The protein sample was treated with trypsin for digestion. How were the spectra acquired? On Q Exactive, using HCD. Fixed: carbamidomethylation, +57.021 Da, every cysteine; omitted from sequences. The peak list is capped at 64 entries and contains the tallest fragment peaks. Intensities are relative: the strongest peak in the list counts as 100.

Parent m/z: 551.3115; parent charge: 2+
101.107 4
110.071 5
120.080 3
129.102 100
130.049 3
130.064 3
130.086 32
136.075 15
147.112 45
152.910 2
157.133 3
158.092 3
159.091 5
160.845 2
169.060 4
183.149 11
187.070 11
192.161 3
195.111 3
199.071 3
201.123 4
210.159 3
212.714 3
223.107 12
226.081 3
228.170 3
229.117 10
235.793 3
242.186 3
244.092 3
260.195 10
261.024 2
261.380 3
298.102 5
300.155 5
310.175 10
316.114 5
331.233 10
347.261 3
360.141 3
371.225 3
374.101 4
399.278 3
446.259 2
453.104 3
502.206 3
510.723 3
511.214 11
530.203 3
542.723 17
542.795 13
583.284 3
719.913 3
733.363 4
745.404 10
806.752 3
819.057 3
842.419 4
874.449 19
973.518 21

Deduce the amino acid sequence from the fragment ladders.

The precursor ion at m/z 551.3115 carries charge 2+, so its neutral mass is 1100.608 Da.

Start at 19.018 (water plus a proton) and follow the y series from the C-terminus:
y1 147.112: +128.094 = K
y2 260.195: +113.083 = L/I
y3 331.233: +71.038 = A
y4 446.259: +115.026 = D
y(n) 745.404: +299.145 = a gap consistent with L/I + W
y(n) 874.449: +129.045 = E
y(n) 973.518: +99.069 = V
Beyond the last y ion, up to the whole peptide (MH+): 128.10 = K

From a start of one proton (1.007), the b ions read from the N-terminal end:
b2 228.170: +227.163 = a gap consistent with K + V
b(n) 842.419: +614.249 = a stretch that the mass alone does not identify
The gap from the last b ion to the whole peptide (MH+, less water) is 241.19, which corresponds to a gap consistent with K + L/I

Together the steps give KVE[299.145]DALK, with each open stretch written as its mass. Any L could be I.

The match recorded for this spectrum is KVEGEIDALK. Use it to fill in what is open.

299.145 = GEI (calculated 299.148)
Total: 1100.608 Da calculated, 1100.608 Da from the precursor.

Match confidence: confident, 99%
Marked peaks: a1 101.107, y1-18 129.102, y1-17 130.086, y1 147.112, b2-18 210.159, b2 228.170, y2-18 242.186, y2 260.195, int EGE-18 298.102, int GEI 300.155, int EGE 316.114, y3 331.233, y4 446.259, p-17^2 542.795, y7 745.404, b8 842.419, y8 874.449, y9 973.518